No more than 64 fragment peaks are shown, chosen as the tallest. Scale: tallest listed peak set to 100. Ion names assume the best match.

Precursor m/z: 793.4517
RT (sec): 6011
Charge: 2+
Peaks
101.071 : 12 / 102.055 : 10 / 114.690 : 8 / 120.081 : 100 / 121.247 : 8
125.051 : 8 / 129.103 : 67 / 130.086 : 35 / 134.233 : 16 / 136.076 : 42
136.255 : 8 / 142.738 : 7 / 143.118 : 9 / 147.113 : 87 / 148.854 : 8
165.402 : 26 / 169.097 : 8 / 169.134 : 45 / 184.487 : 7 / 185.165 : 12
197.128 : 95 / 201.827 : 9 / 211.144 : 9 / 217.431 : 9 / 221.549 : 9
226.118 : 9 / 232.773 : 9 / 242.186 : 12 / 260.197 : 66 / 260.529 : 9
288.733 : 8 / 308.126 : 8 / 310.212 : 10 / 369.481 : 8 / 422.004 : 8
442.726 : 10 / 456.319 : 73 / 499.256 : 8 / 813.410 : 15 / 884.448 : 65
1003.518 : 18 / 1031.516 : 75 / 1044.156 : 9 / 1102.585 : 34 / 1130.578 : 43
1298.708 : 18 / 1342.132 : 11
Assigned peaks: 147.113 = y1 +K | 260.197 = y2 +I | 456.319 = y4 +PV | 813.410 = b7 | 884.448 = b8 +A | 442.726 = b8(2+) | 1031.516 = b9 +F | 1130.578 = b10 +V | 129.103 = y1-H2O | 130.086 = y1-NH3 | 242.186 = y2-H2O | 1003.518 = a9 | 1102.585 = a10 | 169.134 = int(VP-CO) | 197.128 = int(VP) | 310.212 = int(PVI) | 102.055 = E immonium | 120.081 = F immonium
Match: DLRAVEEAFVPVIK
Match probability: 90%
Runners-up: none close
Modified residues: none
Precursor mass error: +0.8 ppm
Explained intensity: 73%
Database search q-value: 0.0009
Order not fixed by the main ion series: D1-E7, P11-V12

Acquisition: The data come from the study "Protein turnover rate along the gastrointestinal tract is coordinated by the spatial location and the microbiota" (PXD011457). Sample organism: Mus musculus. Experimental condition: fraction: SAX fraction pH 3. Cleavage enzyme: trypsin. Fragmentation by HCD.